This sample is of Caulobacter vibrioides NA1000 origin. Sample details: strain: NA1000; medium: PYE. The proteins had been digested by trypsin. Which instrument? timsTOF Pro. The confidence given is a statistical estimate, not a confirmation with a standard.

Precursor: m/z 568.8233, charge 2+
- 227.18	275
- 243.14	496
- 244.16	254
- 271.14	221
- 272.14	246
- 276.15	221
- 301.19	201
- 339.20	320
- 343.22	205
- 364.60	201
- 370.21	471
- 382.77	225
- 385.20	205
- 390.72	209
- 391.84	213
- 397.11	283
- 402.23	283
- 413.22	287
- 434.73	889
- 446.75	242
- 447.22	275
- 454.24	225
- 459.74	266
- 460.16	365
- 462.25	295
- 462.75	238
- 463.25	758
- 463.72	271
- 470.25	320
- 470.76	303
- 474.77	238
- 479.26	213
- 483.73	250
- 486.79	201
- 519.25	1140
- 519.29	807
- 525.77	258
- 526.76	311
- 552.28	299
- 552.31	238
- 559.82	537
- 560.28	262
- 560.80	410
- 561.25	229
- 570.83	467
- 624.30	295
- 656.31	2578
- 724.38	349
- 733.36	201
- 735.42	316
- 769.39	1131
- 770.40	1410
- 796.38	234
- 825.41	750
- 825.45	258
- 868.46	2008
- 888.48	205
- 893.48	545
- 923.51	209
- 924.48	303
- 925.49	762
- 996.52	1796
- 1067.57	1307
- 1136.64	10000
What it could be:
1) VLVTH[Carbamidomethyl]QTGPK - possible
Assignments: 244.16 (y_2), 301.19 (y_3), 402.23 (y_4), 413.22 (y_7(2+)), 454.24 (y_8-17(2+)), 462.75 (y_8(2+)), 519.29 (y_9(2+)), 559.82 (p-18(2+)), 724.38 (y_6), 735.42 (b_6), 825.41 (y_7), 893.48 (b_8), 924.48 (y_8), 1136.64 (p)